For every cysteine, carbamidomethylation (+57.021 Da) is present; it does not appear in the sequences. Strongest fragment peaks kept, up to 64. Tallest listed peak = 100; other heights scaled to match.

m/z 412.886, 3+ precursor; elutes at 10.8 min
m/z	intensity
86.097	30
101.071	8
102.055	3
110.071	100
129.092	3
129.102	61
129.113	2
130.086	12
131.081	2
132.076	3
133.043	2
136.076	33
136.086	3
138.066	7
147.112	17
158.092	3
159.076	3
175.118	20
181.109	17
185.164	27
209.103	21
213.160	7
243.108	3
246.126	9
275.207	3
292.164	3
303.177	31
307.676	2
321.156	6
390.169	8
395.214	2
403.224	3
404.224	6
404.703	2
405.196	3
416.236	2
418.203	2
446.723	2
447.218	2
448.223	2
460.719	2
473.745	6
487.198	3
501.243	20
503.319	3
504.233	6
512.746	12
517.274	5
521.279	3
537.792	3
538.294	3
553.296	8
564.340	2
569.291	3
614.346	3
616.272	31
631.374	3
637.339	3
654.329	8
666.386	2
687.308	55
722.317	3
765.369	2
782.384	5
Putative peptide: VINQQHVDQR (0.99)
PTMs: none
Matched intensity: 41%
Backbone bonds with an ion: 8 of 9
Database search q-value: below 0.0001
Observed mass: 1235.636 Da
Ion assignments:
86.097	30	imm L/I
101.071	8	imm Q
102.055	3	unknown
110.071	100	imm H
129.092	3	unknown
129.102	61	unknown
129.113	2	imm R
130.086	12	unknown
131.081	2	unknown
132.076	3	unknown
133.043	2	unknown
136.076	33	unknown
136.086	3	unknown
138.066	7	unknown
147.112	17	unknown
158.092	3	y(1)-NH3
159.076	3	unknown
175.118	20	y(1)
181.109	17	unknown
185.164	27	a(2)
209.103	21	unknown
213.160	7	b(2)
243.108	3	unknown
246.126	9	unknown
275.207	3	unknown
292.164	3	unknown
303.177	31	y(2)
307.676	2	unknown
321.156	6	unknown
390.169	8	unknown
395.214	2	unknown
403.224	3	unknown
404.224	6	unknown
404.703	2	unknown
405.196	3	unknown
416.236	2	unknown
418.203	2	y(3)
446.723	2	y(7)-H2O++
447.218	2	y(7)-NH3++
448.223	2	unknown
460.719	2	unknown
473.745	6	unknown
487.198	3	unknown
501.243	20	unknown
503.319	3	unknown
504.233	6	y(8)-NH3++
512.746	12	y(8)++
517.274	5	y(4)
521.279	3	unknown
537.792	3	unknown
538.294	3	unknown
553.296	8	unknown
564.340	2	unknown
569.291	3	y(9)++
614.346	3	unknown
616.272	31	unknown
631.374	3	unknown
637.339	3	unknown
654.329	8	y(5)
666.386	2	unknown
687.308	55	unknown
722.317	3	unknown
765.369	2	y(6)-NH3
782.384	5	y(6)

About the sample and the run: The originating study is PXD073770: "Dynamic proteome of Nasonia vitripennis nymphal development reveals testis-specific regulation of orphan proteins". The sample originates from Nasonia vitripennis. Enzyme: trypsin. The instrument in this experiment was Q Exactive HF.